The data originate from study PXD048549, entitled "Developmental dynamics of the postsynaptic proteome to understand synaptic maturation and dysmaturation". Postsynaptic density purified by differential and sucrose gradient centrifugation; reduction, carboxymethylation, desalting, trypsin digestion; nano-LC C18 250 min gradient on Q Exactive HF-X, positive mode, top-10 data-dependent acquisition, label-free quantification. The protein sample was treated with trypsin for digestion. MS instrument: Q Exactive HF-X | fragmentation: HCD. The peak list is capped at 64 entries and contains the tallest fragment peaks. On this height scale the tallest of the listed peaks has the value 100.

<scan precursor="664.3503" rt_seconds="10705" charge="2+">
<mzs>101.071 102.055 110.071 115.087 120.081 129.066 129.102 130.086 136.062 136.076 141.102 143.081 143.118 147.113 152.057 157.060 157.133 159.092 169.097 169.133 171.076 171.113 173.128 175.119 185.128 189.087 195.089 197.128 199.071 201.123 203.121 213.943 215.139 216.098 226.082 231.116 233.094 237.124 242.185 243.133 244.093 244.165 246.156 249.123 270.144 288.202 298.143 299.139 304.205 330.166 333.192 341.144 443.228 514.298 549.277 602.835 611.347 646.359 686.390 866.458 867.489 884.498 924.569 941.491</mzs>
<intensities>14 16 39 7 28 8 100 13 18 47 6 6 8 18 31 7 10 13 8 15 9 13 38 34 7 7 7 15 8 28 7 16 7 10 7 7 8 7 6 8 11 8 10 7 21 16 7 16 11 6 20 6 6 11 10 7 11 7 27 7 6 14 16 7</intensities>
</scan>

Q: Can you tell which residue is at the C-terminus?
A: K, that is, lysine.

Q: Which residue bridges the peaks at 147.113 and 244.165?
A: For a gap of 97.052, the match is proline (P), with residue mass 97.053.

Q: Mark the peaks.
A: 147.113 y1 +K, 244.165 y2 +P, 686.390 y6, 201.123 b2 +SL, 330.166 b3 +E, 129.102 y1-H2O, 130.086 y1-NH3, 173.128 a2, 102.055 immonium E, 120.081 immonium F

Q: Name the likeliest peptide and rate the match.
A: SLENPTPPFTPK - very strong

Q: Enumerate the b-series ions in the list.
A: b2 and b3.

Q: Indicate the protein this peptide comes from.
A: Rho guanine nucleotide exchange factor 11 (ARHGEF11, A0A8I3W404, Callithrix jacchus), residues 745 to 756 (shared; other genes: 1).

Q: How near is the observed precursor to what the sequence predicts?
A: Theoretical m/z = 664.3483, thus error = +3.1 ppm.